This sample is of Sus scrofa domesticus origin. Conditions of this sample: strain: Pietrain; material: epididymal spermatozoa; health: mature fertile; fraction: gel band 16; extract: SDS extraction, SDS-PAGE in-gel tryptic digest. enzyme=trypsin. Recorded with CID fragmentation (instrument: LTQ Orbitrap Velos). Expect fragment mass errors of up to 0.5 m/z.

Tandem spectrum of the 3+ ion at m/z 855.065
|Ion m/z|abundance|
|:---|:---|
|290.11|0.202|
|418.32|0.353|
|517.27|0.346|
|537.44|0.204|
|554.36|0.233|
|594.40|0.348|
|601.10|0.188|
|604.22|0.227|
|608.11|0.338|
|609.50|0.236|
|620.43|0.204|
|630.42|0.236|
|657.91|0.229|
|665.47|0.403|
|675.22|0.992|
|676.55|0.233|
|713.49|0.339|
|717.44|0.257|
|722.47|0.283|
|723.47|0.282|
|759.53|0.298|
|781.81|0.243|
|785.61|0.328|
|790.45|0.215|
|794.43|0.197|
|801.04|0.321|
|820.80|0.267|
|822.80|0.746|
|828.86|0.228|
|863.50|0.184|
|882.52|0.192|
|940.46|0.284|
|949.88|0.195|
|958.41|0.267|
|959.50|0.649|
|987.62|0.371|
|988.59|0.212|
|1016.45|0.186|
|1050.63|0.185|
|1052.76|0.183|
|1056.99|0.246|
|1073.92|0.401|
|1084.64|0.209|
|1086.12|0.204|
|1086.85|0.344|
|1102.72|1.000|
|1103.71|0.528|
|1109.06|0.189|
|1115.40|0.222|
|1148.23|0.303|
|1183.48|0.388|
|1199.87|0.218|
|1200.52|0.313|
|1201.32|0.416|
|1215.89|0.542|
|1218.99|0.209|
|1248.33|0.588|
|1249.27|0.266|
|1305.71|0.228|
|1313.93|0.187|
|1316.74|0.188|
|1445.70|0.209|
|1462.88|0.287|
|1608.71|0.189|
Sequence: ETHPM[+15.9949]AFQC[+57.0215]ETLDNNEIVATVK
Match probability: 99%
Alternative assignments: n/a
Modified residues: oxidation on M5 and carbamidomethylation on C9
Molecular formula: C108H171N29O39S2
Backbone bonds with an ion: 11 of 21
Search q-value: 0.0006
From protein: Sperm acrosome membrane-associated protein 1 (SPACA1, D5K8A9)
Protein's organism: Sus scrofa
Measured neutral mass: 2562.173 Da
Assignments: y4 418.32 | y5 517.27 | y11++ 608.11 | y6 630.42 | b11++ 675.22 | b12-H2O++ 722.47 | y7 759.53 | y14-H2O++ 794.43 | b8-H2O 940.46 | b8 958.41 | y9 987.62 | y9 iso1 988.59 | b18++ 1073.92 | y10-H2O 1084.64 | y10 1102.72 | y10 iso1 1103.71 | b19++ 1109.06 | y11 1215.89 | y12 1316.74 | y13 1445.70